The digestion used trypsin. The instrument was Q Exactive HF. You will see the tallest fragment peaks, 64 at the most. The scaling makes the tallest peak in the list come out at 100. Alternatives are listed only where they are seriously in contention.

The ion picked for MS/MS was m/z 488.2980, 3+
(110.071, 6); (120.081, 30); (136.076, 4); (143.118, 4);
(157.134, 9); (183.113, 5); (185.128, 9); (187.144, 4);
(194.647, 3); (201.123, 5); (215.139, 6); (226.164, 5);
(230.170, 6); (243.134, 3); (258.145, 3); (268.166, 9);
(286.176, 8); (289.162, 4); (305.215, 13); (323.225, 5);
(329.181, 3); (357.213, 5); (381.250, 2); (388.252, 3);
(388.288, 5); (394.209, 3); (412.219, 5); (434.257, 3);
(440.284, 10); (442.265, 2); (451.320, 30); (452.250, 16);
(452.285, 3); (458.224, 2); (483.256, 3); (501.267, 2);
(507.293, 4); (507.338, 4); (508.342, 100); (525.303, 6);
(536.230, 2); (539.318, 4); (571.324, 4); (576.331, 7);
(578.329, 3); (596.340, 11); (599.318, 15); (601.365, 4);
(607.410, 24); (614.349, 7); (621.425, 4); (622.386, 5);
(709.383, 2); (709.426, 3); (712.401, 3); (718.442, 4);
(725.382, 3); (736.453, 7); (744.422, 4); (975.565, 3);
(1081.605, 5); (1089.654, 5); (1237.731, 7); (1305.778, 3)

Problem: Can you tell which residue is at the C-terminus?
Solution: Lysine, i.e. K.

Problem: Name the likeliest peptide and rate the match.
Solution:
1. IATLASGLEVGK[+304.2071]	very strong, 99%

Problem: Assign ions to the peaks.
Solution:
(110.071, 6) [unassigned]; (120.081, 30) [unassigned]; (136.076, 4) [unassigned]; (143.118, 4) [unassigned];
(157.134, 9) [a2]; (183.113, 5) [unassigned]; (185.128, 9) [b2]; (187.144, 4) [internal TL-28];
(194.647, 3) [unassigned]; (201.123, 5) [unassigned]; (215.139, 6) [internal TL]; (226.164, 5) [y1^2];
(230.170, 6) [unassigned]; (243.134, 3) [internal LE]; (258.145, 3) [internal SGL]; (268.166, 9) [b3-18];
(286.176, 8) [b3]; (289.162, 4) [unassigned]; (305.215, 13) [cleaved tag]; (323.225, 5) [unassigned];
(329.181, 3) [internal LASG]; (357.213, 5) [internal ATLA]; (381.250, 2) [b4-18]; (388.252, 3) [unassigned];
(388.288, 5) [unassigned]; (394.209, 3) [unassigned]; (412.219, 5) [unassigned]; (434.257, 3) [unassigned];
(440.284, 10) [unassigned]; (442.265, 2) [unassigned]; (451.320, 30) [y1]; (452.250, 16) [unassigned];
(452.285, 3) [b5-18]; (458.224, 2) [unassigned]; (483.256, 3) [unassigned]; (501.267, 2) [unassigned];
(507.293, 4) [unassigned]; (507.338, 4) [unassigned]; (508.342, 100) [y2]; (525.303, 6) [unassigned];
(536.230, 2) [unassigned]; (539.318, 4) [b6-18]; (571.324, 4) [unassigned]; (576.331, 7) [unassigned];
(578.329, 3) [unassigned]; (596.340, 11) [b7-18]; (599.318, 15) [unassigned]; (601.365, 4) [unassigned];
(607.410, 24) [y3]; (614.349, 7) [b7]; (621.425, 4) [unassigned]; (622.386, 5) [unassigned];
(709.383, 2) [unassigned]; (709.426, 3) [b8-18]; (712.401, 3) [unassigned]; (718.442, 4) [y4-18];
(725.382, 3) [unassigned]; (736.453, 7) [y4]; (744.422, 4) [unassigned]; (975.565, 3) [unassigned];
(1081.605, 5) [unassigned]; (1089.654, 5) [unassigned]; (1237.731, 7) [unassigned]; (1305.778, 3) [unassigned]